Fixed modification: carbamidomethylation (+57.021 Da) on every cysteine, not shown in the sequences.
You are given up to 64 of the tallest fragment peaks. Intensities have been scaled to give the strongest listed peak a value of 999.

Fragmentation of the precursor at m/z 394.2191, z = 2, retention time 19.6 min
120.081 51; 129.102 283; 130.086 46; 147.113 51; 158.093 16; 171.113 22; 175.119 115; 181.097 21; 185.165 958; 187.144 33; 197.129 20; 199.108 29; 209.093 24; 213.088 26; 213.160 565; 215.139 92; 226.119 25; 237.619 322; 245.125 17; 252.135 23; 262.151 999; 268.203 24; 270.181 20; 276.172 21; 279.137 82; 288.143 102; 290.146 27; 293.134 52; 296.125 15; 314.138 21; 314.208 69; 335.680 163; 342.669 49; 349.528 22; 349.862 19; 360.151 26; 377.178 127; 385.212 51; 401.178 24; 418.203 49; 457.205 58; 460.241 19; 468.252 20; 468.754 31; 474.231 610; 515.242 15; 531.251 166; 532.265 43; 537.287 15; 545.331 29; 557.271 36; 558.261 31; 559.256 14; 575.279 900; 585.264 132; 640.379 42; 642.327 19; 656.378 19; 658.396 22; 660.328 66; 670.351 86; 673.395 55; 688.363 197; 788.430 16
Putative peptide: VLTPDSR [very high, 99%]
Molecular formula: C33H58N10O12
Calculated mass: 786.4236 Da
Precursor error: +0.1 ppm
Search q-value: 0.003
Species: Dicentrarchus labrax
Neutral mass: 786.424 Da
Peak identities: y1-NH3 = 158.093, internal TP-CO = 171.113, y1 = 175.119, internal TP-H2O = 181.097, a2 = 185.165, internal LT-CO = 187.144, internal LT-H2O = 197.129, internal TP = 199.108, internal PD = 213.088, b2 = 213.160, internal LT = 215.139, y4++ = 237.619, y2-NH3 = 245.125, y2 = 262.151, y5-H2O++ = 279.137, y5++ = 288.143, b3 = 314.208, y6-H2O++ = 335.680, y3-NH3 = 360.151, y3 = 377.178, precursor-H2O++ = 385.212, y4-NH3 = 457.205, y4 = 474.231, y5-H2O = 557.271, y5 = 575.279, y6-H2O = 670.351, y6 = 688.363

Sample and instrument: The sample analysed here came from Dicentrarchus labrax. Conditions of this sample: material: blood serum. Cleavage enzyme: trypsin. The instrument used was Orbitrap Exploris 480.